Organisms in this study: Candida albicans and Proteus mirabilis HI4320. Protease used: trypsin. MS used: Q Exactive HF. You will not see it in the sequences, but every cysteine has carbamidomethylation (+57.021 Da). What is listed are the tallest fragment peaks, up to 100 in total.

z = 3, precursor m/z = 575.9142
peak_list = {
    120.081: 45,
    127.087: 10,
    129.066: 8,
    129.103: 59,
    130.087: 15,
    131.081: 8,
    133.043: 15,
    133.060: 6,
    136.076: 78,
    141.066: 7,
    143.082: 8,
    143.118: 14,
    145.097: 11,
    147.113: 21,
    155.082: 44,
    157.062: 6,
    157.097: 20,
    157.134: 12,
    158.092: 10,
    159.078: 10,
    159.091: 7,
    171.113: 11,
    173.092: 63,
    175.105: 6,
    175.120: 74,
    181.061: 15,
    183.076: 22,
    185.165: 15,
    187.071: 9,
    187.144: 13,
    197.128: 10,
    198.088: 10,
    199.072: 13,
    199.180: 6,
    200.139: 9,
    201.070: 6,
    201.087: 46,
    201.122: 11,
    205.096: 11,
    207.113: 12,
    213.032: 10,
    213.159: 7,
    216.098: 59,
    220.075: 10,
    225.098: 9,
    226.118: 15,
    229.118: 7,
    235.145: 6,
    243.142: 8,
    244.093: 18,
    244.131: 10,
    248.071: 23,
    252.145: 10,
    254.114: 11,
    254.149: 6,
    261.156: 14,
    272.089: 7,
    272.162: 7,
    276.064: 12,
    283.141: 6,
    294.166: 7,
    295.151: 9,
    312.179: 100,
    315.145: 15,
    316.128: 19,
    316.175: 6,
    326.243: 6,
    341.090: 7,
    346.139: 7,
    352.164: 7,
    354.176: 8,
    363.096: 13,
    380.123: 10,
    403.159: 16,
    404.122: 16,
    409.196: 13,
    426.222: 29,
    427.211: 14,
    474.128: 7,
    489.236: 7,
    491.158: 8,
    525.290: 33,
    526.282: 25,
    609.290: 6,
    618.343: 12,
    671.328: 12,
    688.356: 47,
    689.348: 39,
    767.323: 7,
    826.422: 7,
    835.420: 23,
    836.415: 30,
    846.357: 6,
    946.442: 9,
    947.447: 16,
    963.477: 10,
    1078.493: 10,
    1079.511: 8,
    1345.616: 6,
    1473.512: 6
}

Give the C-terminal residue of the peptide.
Residue: arginine (R).

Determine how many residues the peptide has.
Number of residues: 14.

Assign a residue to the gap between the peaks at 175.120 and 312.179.
Subtraction gives 137.059, which matches the residue mass of histidine (H) (137.059).

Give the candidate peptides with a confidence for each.
EAAESCDQFYVNHR
Assignment confidence: 0.99
Alternatives: none

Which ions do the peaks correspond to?
- 312.179: y(2)
- 136.076: Imm-Y
- 175.120: y(1)
- 173.092: a(2)
- 688.356: y(5)
- 201.087: b(2)
- 120.081: Imm-F
- 525.290: y(4)
- 426.222: y(3)
- 835.420: y(6)
- 183.076: b(2)-H2O
- 404.122: internal CDQ
- 133.043: Imm-C(cam)
- 409.196: y(3)-NH3
- 363.096: internal SCD
- 671.328: y(5)-NH3
- 254.114: b(3)-H2O
- 963.477: y(7)
- 158.092: y(1)-NH3
- 244.131: a(3)
- 295.151: y(2)-NH3
- 491.158: internal SCDQ
- 294.166: y(2)-H2O